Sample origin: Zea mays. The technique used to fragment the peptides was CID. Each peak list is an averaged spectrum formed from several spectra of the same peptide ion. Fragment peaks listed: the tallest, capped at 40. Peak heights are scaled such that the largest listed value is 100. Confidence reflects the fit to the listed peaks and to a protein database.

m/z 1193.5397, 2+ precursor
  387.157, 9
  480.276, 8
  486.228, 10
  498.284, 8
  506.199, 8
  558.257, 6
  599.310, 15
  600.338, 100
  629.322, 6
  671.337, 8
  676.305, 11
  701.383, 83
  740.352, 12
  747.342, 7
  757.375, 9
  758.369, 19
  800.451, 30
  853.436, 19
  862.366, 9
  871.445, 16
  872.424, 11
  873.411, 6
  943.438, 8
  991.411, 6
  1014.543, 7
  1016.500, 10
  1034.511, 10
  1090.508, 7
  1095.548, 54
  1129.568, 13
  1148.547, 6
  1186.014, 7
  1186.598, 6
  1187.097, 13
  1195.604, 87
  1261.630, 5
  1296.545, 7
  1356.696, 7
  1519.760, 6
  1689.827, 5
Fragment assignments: b5 (599.310); y6 (676.305); b4 (486.228); b7 (757.375); y8 (862.366); b3 (387.157); b9 (943.438); y4 (506.199); y7 (747.342); b10 (1090.508); y12 (1296.545); y9 (991.411)
Best hit: WAEVLSADAFSAFEDAGLDDEK, probability 99%
Theoretical neutral mass: 2385.0649 Da
Cleavages seen: 11 of 21
Residues the ladder does not order: W1-E3, S6-A7, D8-A9, S11-F13, G17-L18, D19-K22